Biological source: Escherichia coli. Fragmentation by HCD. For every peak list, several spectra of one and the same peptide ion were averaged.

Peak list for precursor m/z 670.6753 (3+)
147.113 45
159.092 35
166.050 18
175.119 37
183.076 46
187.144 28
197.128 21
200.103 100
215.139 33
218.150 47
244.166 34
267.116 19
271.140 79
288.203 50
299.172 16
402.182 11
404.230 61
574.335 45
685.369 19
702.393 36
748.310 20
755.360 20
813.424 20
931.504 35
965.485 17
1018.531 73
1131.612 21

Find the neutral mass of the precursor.
Neutral mass = 3 × (m/z − 1.00728) = 2009.004 Da.

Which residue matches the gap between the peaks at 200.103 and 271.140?
With a residue mass of 71.037, alanine (A) matches the gap of 71.037.

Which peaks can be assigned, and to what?
147.113: y1 | 218.150: y2 | 404.230: y3 | 574.335: y5 | 702.393: y6 | 931.504: y8 | 1018.531: y9 | 1131.612: y10 | 200.103: b2 | 271.140: b3 | 402.182: b4 | 685.369: y6-NH3 | 813.424: y7-NH3 | 183.076: b2-NH3 | 748.310: b8-H2O | 299.172: int. QGL | 159.092: Imm-W

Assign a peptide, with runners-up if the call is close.
* AQAMYGGSLLSTQQGLWAK - secure

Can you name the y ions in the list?
y1, y2, y3, y5, y6, y8, y9 and y10.

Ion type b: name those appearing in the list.
b2, b3 and b4.

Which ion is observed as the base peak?
The signal at m/z 200.103 corresponds to b2, namely the first 2 residues (AQ), charge 1+.

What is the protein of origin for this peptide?
Lipopolysaccharide export system permease protein LptG (lptG, P0ADC6), residues 137 to 155.